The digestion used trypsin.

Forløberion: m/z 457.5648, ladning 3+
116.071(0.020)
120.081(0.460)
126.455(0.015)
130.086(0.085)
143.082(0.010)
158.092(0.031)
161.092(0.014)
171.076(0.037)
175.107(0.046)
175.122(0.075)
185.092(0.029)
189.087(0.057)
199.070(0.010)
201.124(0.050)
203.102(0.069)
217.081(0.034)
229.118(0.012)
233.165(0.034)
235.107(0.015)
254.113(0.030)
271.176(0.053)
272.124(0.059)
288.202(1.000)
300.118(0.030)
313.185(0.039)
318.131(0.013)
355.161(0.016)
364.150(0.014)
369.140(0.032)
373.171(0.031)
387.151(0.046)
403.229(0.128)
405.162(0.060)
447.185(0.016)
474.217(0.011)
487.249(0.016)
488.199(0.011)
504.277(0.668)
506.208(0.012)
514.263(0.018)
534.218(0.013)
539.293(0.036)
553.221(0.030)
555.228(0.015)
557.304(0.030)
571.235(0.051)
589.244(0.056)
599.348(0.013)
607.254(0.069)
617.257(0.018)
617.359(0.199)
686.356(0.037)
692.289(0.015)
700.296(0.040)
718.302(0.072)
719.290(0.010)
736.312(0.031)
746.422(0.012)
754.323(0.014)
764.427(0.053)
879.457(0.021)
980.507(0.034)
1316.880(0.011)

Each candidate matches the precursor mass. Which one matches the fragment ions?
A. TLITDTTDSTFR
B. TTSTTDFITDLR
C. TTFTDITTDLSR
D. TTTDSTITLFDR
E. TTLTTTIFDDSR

Which one? B, TTSTTDFITDLR. b and y ions that find a matching peak: 1 for A, 11 for B, 3 for C, 5 for D and 2 for E.

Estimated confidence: firm, 99%
Annotated peaks: imm. F at 120.081; y1-NH3 at 158.092; int(TS-CO) at 161.092; int(TS-H2O) at 171.076; a2 at 175.107; y1 at 175.122; b2-H2O at 185.092; int(TS) at 189.087; int(TD-H2O) at 199.070; int(DL-CO) at 201.124; b2 at 203.102; int(TD) at 217.081; int(DL) at 229.118; y2-NH3 at 271.176; b3-H2O at 272.124; y2 at 288.202; int(TTD-H2O) at 300.118; int(TTD) at 318.131; int(TDF) at 364.150; b4-H2O at 373.171; y3 at 403.229; int(STTD) at 405.162; b5-H2O at 474.217; y4-NH3 at 487.249; y4 at 504.277; b6-H2O at 589.244; y5-H2O at 599.348; b6 at 607.254; y5 at 617.359; b7-H2O at 736.312; y6-H2O at 746.422; b7 at 754.323; y6 at 764.427; y7 at 879.457; y8 at 980.507